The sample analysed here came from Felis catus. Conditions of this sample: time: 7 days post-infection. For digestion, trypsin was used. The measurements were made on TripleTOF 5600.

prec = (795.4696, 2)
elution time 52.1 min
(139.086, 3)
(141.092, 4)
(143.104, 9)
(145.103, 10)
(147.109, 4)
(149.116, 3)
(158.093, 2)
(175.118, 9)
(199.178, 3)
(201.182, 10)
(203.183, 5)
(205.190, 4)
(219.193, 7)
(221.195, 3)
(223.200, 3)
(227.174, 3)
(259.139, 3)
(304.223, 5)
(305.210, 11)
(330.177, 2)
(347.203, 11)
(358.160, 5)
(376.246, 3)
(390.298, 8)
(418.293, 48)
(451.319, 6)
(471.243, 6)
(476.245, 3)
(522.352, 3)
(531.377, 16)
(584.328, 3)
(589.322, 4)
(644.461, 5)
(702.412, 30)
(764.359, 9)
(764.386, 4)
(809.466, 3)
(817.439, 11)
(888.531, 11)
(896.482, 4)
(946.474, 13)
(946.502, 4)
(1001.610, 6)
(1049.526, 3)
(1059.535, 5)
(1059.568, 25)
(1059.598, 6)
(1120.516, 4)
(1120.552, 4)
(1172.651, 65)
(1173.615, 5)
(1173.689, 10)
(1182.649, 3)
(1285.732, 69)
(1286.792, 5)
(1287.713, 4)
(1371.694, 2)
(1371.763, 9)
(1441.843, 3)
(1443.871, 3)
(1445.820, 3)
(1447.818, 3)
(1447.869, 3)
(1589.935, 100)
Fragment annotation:
  175.118 y1+
  347.203 y3+
  476.245 y4+
  589.322 y5+
  702.412 y6+
  817.439 y7+
  946.474 y8+
  1059.568 y9+
  1172.651 y10+
  418.293 b1+
  531.377 b2+
  644.461 b3+
  888.531 b5+
  1001.610 b6+
  158.093 y1-NH3+
  259.139 y2-NH3+
  330.177 y3-NH3+
  390.298 a1+
  1589.935 precursor+
  199.178 int II-CO
  227.174 int II
  358.160 int IED
  471.243 int IIED
  305.210 cleaved tag
Proposed peptide: (itraq8)-IIIEDLLEATR
Match confidence: 99%
Next best: none
Mods: an iTRAQ 8-plex tag on the N-terminus; Molecular formula: C64[13C]7H124N17[15N]O22; Monoisotopic mass: 1588.9343 Da; Mass error: -6.1 ppm; Bonds covered: 9 of 10; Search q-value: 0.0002; Species: Felis catus; Precursor neutral mass: 1588.925 Da